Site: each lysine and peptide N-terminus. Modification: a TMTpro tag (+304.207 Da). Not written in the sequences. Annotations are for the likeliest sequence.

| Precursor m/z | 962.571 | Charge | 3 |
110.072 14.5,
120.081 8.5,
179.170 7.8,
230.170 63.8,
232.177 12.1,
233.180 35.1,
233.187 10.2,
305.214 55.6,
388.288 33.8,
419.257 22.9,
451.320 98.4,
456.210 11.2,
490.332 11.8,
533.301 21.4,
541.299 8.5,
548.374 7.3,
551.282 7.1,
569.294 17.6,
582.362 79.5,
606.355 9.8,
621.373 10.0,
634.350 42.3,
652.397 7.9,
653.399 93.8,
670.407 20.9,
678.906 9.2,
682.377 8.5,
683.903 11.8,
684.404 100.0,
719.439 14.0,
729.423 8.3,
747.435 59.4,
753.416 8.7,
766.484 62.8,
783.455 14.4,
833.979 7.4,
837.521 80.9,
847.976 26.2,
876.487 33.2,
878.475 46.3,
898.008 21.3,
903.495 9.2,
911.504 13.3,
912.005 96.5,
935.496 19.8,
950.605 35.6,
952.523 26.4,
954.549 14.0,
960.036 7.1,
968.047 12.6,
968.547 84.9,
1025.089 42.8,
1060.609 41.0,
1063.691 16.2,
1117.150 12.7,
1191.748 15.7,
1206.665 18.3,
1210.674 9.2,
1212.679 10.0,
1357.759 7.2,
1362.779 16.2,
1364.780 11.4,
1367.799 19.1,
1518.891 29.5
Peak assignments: y(1) +K 451.320, y(2) +M 582.362, y(3) +A 653.399, y(4) +L 766.484, y(5) +A 837.521, y(6) +I 950.605, y(7) +L 1063.691, y(9) +GA 1191.748, y(12) +PTE 1518.891, b(1) +N 419.257, b(2) +N 533.301, b(3) +T 634.350, b(4) +L 747.435, b(5) +M 878.475, b(6) +G 935.496, b(7) +K 1367.799, b(7)²⁺ 684.404, b(9)²⁺ +PT 783.455, b(10)²⁺ +E 847.976, b(11)²⁺ +G 876.487, b(12)²⁺ +A 912.005, b(13)²⁺ +L 968.547, b(14)²⁺ +I 1025.089, b(15)²⁺ +A 1060.609, b(16)²⁺ +L 1117.150, b(4)-H2O 729.423, b(12)-NH3²⁺ 903.495, b(13)-NH3²⁺ 960.036, a(3) 606.355, a(4) 719.439, internal PTEGA 456.210, internal GK 490.332, internal PTEGAL 569.294, internal MGK 621.373, tag ion 305.214
Top candidate: NNTLMGKPTEGALIALAMK, probability 99%
Calculated mass: 2884.6700 Da
Cleavages seen: 17 of 18
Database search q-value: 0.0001
Protein match: Calcium-transporting ATPase type 2C member 1 (Atp2c1, Q80XR2)
Position in protein: 417-435
Measured neutral mass: 2884.691 Da
Order not fixed by the main ion series: P8-T9

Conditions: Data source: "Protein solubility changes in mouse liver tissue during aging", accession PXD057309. The sample comes from Mus musculus. Sample conditions: run type: fraction series; material: liver; fraction: 15. Digestion enzyme: trypsin. MS instrument: Orbitrap Exploris 480 | fragmentation: HCD.